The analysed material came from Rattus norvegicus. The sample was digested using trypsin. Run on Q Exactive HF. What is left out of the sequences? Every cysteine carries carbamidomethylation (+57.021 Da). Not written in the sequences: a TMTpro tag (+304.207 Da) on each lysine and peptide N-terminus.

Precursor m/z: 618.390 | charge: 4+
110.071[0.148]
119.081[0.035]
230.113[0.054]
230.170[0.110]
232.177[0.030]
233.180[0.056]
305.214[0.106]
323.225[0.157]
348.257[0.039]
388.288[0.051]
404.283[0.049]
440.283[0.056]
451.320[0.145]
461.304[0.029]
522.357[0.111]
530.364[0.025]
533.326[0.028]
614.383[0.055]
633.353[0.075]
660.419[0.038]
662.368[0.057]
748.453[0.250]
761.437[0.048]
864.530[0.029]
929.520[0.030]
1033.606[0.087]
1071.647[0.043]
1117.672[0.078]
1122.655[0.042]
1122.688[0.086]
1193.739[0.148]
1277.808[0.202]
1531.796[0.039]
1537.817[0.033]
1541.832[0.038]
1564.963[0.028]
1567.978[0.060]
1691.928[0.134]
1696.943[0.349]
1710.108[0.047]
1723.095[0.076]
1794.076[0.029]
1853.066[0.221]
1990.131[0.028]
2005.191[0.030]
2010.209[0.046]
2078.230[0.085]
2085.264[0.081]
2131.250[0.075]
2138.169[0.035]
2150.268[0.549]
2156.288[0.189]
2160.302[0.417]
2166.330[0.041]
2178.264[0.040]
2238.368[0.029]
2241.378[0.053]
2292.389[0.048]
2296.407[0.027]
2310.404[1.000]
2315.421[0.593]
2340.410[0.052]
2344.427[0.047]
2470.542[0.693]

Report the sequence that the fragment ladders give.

The precursor at m/z 618.390, charge 4+, has a neutral mass of 2469.531 Da.

For the y series, read from the C-terminus and start from water plus a proton (19.018):
y1 451.320: +432.302 = K(+304.21)
y2 522.357: +71.037 = A
y4 748.453: +226.096 = a gap (could be E + P, in either order)
y6 1277.808: +529.355 = a gap (could be K(+304.21) + P, in either order)
y7 1710.108: +432.300 = K(+304.21)
The last y ion falls 760.43 short of MH+, which corresponds to a gap, left open

b series, N-terminal residue first, counted from a proton (1.007):
b1 404.283: +403.276 = V with the terminal +304.21
b2 533.326: +129.043 = E
b3 662.368: +129.042 = E
b4 761.437: +99.069 = V
b5 1193.739: +432.302 = K(+304.21)
b7 1723.095: +529.356 = a gap (could be K(+304.21) + P, in either order)

What the steps support is VEEVK[529.356 Da][226.096 Da]AK; they leave the rest open.

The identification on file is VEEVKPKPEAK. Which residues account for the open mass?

529.356 = PK[TMTpro] (calculated 529.355)
226.096 = PE (calculated 226.095)
Peptide mass: 2469.531 Da (calculated).

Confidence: 99%
Assignments: whole tag (305.214) | b(1) (404.283) | y(1) (451.320) | y(2) (522.357) | b(2) (533.326) | b(3) (662.368) | y(4) (748.453) | b(4) (761.437) | b(5) (1193.739) | y(6) (1277.808) | y(7) (1710.108) | b(7) (1723.095) | precursor (2470.542)